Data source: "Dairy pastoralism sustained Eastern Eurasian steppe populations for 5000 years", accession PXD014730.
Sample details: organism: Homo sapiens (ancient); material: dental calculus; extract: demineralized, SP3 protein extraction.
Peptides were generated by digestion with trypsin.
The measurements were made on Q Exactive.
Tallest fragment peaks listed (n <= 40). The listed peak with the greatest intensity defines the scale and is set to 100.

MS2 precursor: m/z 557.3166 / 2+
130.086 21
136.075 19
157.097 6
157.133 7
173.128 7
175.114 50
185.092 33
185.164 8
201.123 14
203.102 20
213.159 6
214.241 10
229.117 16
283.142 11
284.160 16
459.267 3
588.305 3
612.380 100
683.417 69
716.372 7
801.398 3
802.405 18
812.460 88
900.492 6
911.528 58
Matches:
1. TTVEAPVLQR (prob. 90%)
Modified residues: none
Formula: C48H84N14O16
Calculated monoisotopic mass: 1112.6190 Da
Precursor neutral mass: 1112.619 Da
Residues the ladder does not order: P6-R10
Annotation: int(TV-CO) = 173.128 | b2-H2O = 185.092 | int(VL-CO) = 185.164 | int(TV) = 201.123 | b2 = 203.102 | int(VL) = 213.159 | int(VE) = 229.117 | b3-H2O = 284.160 | y5 = 612.380 | y6 = 683.417 | y7 = 812.460 | y8 = 911.528